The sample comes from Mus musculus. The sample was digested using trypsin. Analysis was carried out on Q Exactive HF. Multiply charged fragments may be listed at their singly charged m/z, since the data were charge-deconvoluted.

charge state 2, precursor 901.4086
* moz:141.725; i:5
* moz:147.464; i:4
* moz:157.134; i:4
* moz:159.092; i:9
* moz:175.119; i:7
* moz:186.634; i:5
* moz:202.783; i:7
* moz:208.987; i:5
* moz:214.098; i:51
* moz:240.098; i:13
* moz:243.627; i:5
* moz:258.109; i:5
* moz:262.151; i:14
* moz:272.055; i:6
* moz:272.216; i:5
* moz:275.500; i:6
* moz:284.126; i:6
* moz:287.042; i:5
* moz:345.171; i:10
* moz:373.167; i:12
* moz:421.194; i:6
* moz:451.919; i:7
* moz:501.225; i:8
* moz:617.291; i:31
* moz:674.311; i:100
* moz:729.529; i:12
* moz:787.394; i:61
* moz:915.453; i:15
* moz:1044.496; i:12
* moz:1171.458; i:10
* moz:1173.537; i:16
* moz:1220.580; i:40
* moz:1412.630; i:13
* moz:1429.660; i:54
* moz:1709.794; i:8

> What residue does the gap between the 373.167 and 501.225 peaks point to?
Taking the difference yields 128.058, in agreement with glutamine (Q), residue mass 128.059.

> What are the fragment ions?
674.311 -> y(6); 787.394 -> y(7); 1429.660 -> y(12); 617.291 -> y(5); 1173.537 -> y(10); 915.453 -> y(8); 262.151 -> y(2); 240.098 -> int QE-H2O; 1412.630 -> y(12)-NH3; 1044.496 -> y(9); 373.167 -> b(2); 345.171 -> a(2); 159.092 -> immonium W; 501.225 -> b(3); 175.119 -> y(1); 284.126 -> int GPE; 258.109 -> int QE

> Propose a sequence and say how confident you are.
WWQQEEQLGPEESR
Estimated confidence: almost certain, 99%
Other possibilities: -

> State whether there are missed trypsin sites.
There are none.

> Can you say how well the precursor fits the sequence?
m/z (calc) = 901.4106; error = -2.3 ppm.

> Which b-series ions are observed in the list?
b2 and b3.

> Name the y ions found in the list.
y1, y2, y5, y6, y7, y8, y9, y10 and y12.